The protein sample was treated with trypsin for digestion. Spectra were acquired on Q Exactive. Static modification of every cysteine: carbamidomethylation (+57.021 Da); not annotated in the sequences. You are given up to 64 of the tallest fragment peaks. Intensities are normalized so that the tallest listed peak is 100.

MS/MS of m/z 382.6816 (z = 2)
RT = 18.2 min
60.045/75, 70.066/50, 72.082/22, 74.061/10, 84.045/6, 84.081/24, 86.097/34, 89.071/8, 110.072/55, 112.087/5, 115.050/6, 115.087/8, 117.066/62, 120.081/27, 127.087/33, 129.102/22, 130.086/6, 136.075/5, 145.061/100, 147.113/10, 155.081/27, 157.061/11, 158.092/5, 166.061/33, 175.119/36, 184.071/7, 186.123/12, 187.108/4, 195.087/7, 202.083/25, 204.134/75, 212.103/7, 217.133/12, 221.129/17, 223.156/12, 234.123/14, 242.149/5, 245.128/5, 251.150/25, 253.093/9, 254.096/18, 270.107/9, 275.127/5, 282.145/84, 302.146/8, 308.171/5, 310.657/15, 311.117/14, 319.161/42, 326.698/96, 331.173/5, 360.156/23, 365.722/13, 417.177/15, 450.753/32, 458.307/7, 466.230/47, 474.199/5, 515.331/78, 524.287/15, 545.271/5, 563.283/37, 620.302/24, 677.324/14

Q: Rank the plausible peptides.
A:
- SGGPFDGK | firm

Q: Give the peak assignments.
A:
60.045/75 a1, 70.066/50 imm P, 72.082/22 ?, 74.061/10 ?, 84.045/6 ?, 84.081/24 imm K-NH3, 86.097/34 ?, 89.071/8 ?, 110.072/55 ?, 112.087/5 ?, 115.050/6 internal GG, 115.087/8 ?, 117.066/62 a2, 120.081/27 imm F, 127.087/33 internal GP-CO, 129.102/22 y1-H2O, 130.086/6 y1-NH3, 136.075/5 ?, 145.061/100 b2, 147.113/10 y1, 155.081/27 internal GP, 157.061/11 ?, 158.092/5 ?, 166.061/33 ?, 175.119/36 ?, 184.071/7 b3-H2O, 186.123/12 y2-H2O, 187.108/4 y2-NH3, 195.087/7 ?, 202.083/25 b3, 204.134/75 y2, 212.103/7 internal GGP, 217.133/12 internal PF-CO, 221.129/17 ?, 223.156/12 ?, 234.123/14 ?, 242.149/5 ?, 245.128/5 internal PF, 251.150/25 ?, 253.093/9 ?, 254.096/18 ?, 270.107/9 ?, 275.127/5 ?, 282.145/84 y5^2, 302.146/8 y6-NH3^2, 308.171/5 ?, 310.657/15 y6^2, 311.117/14 ?, 319.161/42 y3, 326.698/96 ?, 331.173/5 ?, 360.156/23 internal PFD, 365.722/13 ?, 417.177/15 internal GPFD, 450.753/32 ?, 458.307/7 ?, 466.230/47 y4, 474.199/5 ?, 515.331/78 ?, 524.287/15 ?, 545.271/5 y5-H2O, 563.283/37 y5, 620.302/24 y6, 677.324/14 y7